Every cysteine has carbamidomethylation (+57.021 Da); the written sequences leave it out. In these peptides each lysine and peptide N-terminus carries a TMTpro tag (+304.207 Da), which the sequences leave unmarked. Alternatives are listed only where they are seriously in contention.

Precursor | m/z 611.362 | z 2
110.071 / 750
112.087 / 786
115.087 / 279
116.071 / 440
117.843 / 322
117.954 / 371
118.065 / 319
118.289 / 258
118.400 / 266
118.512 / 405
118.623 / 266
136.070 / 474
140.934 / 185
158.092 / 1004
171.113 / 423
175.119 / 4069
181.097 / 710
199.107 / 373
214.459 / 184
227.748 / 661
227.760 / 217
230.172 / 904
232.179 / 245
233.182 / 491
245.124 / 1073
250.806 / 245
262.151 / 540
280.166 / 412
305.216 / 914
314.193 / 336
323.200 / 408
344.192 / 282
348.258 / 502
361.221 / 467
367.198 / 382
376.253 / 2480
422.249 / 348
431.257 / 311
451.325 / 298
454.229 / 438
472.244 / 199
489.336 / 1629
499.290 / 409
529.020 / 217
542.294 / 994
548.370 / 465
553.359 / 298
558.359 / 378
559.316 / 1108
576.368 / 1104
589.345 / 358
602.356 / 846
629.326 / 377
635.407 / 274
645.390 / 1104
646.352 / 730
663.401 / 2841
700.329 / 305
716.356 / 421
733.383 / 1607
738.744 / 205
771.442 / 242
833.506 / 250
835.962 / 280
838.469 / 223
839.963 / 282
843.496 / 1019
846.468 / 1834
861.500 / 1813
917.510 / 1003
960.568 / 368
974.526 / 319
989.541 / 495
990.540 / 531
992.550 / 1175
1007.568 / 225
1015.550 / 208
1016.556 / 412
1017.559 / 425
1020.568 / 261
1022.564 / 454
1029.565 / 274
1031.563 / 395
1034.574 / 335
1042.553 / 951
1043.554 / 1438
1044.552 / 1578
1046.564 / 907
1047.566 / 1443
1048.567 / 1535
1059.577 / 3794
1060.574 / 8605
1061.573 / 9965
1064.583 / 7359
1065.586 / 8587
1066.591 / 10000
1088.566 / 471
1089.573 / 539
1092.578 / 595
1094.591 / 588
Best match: AISSPTVSR
P(correct): 99%
Modified residues: only the fixed ones | Intensity explained: 29% | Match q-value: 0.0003 | Source protein: Tubulin polymerization-promoting protein (TPPP, O94811) | Residues: 157-165 | Protein's organism: Homo sapiens
Identified fragments: imm R-NH3 at 112.09; y1-NH3 at 158.09; y1 at 175.12; y2-NH3 at 245.12; y2 at 262.15; y5^2+ at 280.17; whole tag at 305.22; y3-NH3 at 344.19; a1 at 348.26; y3 at 361.22; y7^2+ at 367.20; b1 at 376.25; b2 at 489.34; y5-NH3 at 542.29; a3 at 548.37; b3-H2O at 558.36; y5 at 559.32; b3 at 576.37; p-H2O^2+ at 602.36; y6-NH3 at 629.33; a4 at 635.41; b4-H2O at 645.39; y6 at 646.35; b4 at 663.40; y7-NH3 at 716.36; y7 at 733.38; a6 at 833.51; b6-H2O at 843.50; y8 at 846.47; b6 at 861.50; b7 at 960.57

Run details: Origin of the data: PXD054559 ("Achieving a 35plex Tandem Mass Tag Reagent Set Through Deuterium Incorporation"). Sample origin: Homo sapiens. Recorded for this sample: material: cells. The proteins were cleaved with trypsin. Peptide fragmentation: HCD.